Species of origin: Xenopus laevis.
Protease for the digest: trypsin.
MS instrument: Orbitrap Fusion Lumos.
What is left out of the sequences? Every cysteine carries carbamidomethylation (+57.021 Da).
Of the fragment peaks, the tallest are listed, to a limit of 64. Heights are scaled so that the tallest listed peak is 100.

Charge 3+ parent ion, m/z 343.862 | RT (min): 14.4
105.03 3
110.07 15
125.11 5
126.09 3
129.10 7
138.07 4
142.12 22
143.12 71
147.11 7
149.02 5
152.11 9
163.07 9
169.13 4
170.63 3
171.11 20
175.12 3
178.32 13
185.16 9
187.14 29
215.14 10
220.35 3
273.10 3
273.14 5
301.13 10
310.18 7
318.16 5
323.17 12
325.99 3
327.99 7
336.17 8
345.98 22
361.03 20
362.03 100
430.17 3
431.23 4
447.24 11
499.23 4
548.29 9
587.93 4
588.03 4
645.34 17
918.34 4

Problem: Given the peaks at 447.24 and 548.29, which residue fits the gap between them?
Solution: The two peaks differ by 101.05; this matches threonine (T), residue mass 101.05.

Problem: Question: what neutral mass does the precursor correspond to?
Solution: Mass (neutral) 1028.564 Da, computed as (m/z − 1.00728) × 3.

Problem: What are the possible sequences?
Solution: AVLTPTHYK
Estimated confidence: 0.99

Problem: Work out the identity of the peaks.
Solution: 110.07 -> H immonium | 129.10 -> y1-H2O+ | 143.12 -> a2+ | 147.11 -> y1+ | 171.11 -> b2+ | 310.18 -> y2+ | 318.16 -> int. PTH-H2O | 323.17 -> y5++ | 336.17 -> int. PTH | 447.24 -> y3+ | 499.23 -> int. PTHY | 548.29 -> y4+ | 645.34 -> y5+

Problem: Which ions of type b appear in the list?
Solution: b2.

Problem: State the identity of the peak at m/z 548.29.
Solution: m/z 548.29 represents y4+, namely the last 4 residues (THYK), charge 1+.